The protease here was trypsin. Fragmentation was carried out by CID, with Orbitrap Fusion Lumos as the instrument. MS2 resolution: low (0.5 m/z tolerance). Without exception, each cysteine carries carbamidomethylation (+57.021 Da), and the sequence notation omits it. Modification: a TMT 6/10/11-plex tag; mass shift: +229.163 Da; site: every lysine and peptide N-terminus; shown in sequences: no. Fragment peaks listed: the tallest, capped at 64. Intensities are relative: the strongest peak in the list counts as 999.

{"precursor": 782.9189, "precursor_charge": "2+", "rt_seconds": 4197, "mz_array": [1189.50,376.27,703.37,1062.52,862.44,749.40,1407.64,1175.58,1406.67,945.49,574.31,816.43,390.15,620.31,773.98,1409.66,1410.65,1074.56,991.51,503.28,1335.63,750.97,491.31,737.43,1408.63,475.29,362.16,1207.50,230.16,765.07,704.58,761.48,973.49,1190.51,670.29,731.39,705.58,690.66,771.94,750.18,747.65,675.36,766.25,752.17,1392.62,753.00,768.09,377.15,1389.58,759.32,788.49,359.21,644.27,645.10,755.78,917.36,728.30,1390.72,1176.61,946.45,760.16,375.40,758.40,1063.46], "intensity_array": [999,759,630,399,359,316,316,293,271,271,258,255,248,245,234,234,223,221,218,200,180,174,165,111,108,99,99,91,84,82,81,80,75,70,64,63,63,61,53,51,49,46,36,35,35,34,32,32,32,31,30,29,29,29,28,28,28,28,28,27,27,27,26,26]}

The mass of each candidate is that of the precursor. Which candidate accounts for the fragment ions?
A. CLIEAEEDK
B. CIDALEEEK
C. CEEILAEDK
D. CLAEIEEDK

D
The matched b and y ions number 14 for A, 6 for B, 10 for C and 17 for D.

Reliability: near certain
Explained peaks:
359.21	y1-NH3+
362.16	a1+
375.40	y4++
376.27	y1+
377.15	y1+ 13C
390.15	b1+
475.29	a2+
491.31	y2+
503.28	b2+
574.31	b3+
620.31	y3+
675.36	a4+
703.37	b4+
731.39	y4-H2O+
749.40	y4+
773.98	prec-H2O++
788.49	a5+
816.43	b5+
862.44	y5+
945.49	b6+
946.45	b6+ 13C
973.49	y6-H2O+
991.51	y6+
1062.52	y7+
1063.46	y7+ 13C
1074.56	b7+
1175.58	y8+
1176.61	y8+ 13C
1189.50	b8+
1190.51	b8+ 13C